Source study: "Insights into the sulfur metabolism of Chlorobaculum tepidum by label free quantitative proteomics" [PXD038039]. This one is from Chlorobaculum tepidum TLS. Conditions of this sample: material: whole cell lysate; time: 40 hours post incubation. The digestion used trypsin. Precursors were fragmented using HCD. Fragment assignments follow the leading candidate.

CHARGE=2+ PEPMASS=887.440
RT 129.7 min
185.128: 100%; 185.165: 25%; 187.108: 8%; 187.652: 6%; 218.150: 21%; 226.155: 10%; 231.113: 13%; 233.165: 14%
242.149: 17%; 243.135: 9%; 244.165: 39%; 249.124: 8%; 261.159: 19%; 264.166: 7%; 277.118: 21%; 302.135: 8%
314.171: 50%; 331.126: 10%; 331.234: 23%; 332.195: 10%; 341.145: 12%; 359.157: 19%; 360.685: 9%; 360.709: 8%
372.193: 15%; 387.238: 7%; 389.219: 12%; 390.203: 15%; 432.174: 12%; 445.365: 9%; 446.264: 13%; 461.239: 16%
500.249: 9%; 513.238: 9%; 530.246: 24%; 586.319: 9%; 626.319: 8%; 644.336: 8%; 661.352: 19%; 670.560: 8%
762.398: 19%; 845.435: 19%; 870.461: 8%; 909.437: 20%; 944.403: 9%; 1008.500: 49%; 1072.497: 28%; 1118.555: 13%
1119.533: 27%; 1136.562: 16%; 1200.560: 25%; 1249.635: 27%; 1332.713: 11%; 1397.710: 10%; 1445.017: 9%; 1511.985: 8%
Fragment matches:
185.128,b(2)+
314.171,b(3)+
1008.500,y(9)-CH4SO+
1072.497,y(9)+
1249.635,y(11)-CH4SO+
1200.560,y(10)+
331.234,y(3)+
218.150,y(2)+
909.437,y(8)+
661.352,y(6)+
845.435,y(8)-CH4SO+
762.398,y(7)+
461.239,b(4)+
1136.562,y(10)-CH4SO+
390.203,internal LEF
372.193,internal LEF-H2O
446.264,y(4)+
389.219,internal FLQ
432.174,internal TTND
331.126,internal TND
Suggested sequence: ALEFLQYM(+15.99)TTNDLAK (near certain, 99%)
PTMs: oxidation on M8
Calculated mass: 1772.8655 Da
Intensity explained: 53%
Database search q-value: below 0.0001
Organism: Chlorobaculum tepidum
Neutral mass: 1772.865 Da
Order taken from the database: A1-L2, T10-N11, A14-K15